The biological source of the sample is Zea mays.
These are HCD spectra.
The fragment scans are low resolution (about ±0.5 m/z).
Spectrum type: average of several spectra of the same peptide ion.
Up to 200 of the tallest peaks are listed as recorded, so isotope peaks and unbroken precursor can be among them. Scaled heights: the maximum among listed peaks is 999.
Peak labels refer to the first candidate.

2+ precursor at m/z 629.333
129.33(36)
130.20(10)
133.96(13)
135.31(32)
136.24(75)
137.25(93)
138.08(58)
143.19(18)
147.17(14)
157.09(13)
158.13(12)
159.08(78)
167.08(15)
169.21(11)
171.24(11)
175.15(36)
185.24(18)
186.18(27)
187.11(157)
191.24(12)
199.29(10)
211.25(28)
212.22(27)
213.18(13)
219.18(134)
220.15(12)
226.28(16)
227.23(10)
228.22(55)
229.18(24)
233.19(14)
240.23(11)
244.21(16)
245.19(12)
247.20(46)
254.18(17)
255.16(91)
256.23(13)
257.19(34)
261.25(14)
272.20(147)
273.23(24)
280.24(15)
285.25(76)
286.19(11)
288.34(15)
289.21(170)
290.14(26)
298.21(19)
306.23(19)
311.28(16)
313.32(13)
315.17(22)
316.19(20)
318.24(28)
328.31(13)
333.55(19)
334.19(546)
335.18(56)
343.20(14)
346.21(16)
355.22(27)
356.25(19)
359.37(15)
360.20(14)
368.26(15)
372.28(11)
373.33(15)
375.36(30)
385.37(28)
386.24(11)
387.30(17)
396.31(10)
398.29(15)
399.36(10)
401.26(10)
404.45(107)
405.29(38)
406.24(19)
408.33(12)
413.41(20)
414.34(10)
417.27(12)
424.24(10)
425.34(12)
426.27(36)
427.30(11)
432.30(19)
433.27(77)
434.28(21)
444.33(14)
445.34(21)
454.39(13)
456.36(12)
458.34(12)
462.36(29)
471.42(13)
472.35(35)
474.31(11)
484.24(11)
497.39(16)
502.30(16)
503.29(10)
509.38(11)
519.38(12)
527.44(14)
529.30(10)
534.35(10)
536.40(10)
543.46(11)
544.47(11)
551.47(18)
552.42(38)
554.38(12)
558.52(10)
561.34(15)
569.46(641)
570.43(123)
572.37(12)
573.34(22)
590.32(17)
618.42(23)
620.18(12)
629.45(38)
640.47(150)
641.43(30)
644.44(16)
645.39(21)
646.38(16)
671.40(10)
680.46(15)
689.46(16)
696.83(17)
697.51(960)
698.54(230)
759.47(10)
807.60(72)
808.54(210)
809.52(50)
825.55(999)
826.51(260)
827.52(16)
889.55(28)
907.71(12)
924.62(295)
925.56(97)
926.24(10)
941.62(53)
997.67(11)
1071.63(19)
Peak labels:
ion	m/z
y8	825.55
y7	697.51
y5	569.46
b3	334.19
y9	924.62
y8 isotope	826.51
y7 isotope	698.54
y8-NH3	808.54
b2	187.11
y6	640.47
y2	272.20
y5 isotope	570.43
y8-H2O++	404.45
y9 isotope	925.56
y2-NH3	255.16
a2	159.08
b4	433.27
y8-H2O	807.60
y8-NH3 isotope	809.52
y5-NH3	552.42
y1	175.15
y4	472.35
y6 isotope	641.43
y3	385.37
b6	618.42
b4 isotope	434.28
y8++	413.41
Peptide call: DAFVQGAPSLPR, 99%
Molecular formula: C56H88N16O17; Monoisotopic mass: 1256.6513 Da; Intensity explained: 68%; Residues the ladder does not order: D1-A2